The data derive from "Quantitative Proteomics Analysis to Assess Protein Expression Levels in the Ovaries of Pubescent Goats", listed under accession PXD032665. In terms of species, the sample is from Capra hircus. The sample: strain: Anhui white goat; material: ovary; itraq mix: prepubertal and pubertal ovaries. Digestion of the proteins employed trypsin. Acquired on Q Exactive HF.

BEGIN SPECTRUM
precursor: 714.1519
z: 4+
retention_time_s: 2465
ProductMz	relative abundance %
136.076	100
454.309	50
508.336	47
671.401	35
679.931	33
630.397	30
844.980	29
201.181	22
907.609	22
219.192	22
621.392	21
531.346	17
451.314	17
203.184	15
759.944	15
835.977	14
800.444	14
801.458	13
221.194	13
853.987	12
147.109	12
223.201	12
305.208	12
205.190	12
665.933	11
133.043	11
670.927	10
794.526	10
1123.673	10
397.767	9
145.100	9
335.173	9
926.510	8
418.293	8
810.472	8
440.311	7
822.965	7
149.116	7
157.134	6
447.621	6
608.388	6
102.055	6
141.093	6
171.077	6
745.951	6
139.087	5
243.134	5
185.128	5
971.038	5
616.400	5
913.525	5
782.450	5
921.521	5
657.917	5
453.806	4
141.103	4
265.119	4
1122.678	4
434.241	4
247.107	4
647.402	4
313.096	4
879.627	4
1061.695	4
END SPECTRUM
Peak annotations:
y1 +K[iTRAQ8plex]	451.314
y2 +G	508.336
y3 +Y	671.401
y4 +E	800.444
y5 +L	913.525
b2 +[iTRAQ8plex]-GK[iTRAQ8plex]	794.526
b2^2	397.767
b3 +L	907.609
b3^2	454.309
b5 +PG	1061.695
b5^2	531.346
b7^2 +PT	630.397
b8^2 +V	679.931
b9^2 +C[Carbamidomethyl]	759.944
b10^2 +T	810.472
b11^2 +S	853.987
b13^2 +YA	971.038
b7-H2O^2	621.392
b8-H2O^2	670.927
b10-H2O^2	801.458
b11-H2O^2	844.980
b12-H2O^2	926.510
a3	879.627
AL-CO internal	157.134
AL internal	185.128
LE internal	243.134
immonium E	102.055
immonium C(cam)	133.043
immonium Y	136.076
Assignment: [iTRAQ8plex]-GK[iTRAQ8plex]LPGPTVC[Carbamidomethyl]TSYALEYGK[iTRAQ8plex]
Posterior probability: 99%
Lower-ranked matches: none in contention
Chemical formula: C108[13C]21H209N30[15N]3O36S
Calculated monoisotopic mass: 2852.5874 Da
Mass error: -3.1 ppm
Backbone bonds with an ion: 13 of 17
Protein: Adenine phosphoribosyltransferase (APRT, A0A452F5W4)
Taxon: Capra hircus
Observed mass: 2852.578 Da
Order taken from the database: G1-K2, P4-G5, P6-T7, Y12-A13